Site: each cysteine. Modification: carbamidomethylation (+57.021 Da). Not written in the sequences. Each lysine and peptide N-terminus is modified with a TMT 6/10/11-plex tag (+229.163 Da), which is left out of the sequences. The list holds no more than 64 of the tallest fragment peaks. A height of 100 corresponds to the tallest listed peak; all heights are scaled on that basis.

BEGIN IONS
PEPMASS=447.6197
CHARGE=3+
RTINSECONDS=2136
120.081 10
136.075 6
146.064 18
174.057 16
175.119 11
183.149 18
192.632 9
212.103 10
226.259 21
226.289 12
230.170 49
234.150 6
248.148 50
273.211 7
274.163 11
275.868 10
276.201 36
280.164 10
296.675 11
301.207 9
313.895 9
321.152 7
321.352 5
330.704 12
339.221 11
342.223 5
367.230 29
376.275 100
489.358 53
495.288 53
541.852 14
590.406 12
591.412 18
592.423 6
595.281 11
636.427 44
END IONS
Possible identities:
1) HQPIFIK (confidence 0.98)
Modifications: only the fixed ones
Formula: C59[13C]8H107N13[15N]2O13
Backbone bonds with an ion: 6 of 6
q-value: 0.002
Protein match: Threonine--tRNA ligase 2, cytoplasmic (TARS3, A2RTX5)
Species: Homo sapiens
Residues whose order the peaks leave open: none
Peak annotations:
m/z 120.081: Imm-F
m/z 230.170: tag ion
m/z 248.148: b2²⁺
m/z 296.675: b3²⁺
m/z 367.230: b1
m/z 376.275: y1
m/z 489.358: y2
m/z 495.288: b2
m/z 636.427: y3

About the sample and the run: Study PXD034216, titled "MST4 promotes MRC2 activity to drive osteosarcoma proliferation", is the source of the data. Taxonomy: Homo sapiens. The sample: strain: SaOS-2; material: osteosarcoma cells; tmt mix: MST4 overexpression and empty vector control, three replicates each. Peptides were produced with trypsin as the protease. Acquisition: HCD on Orbitrap Fusion.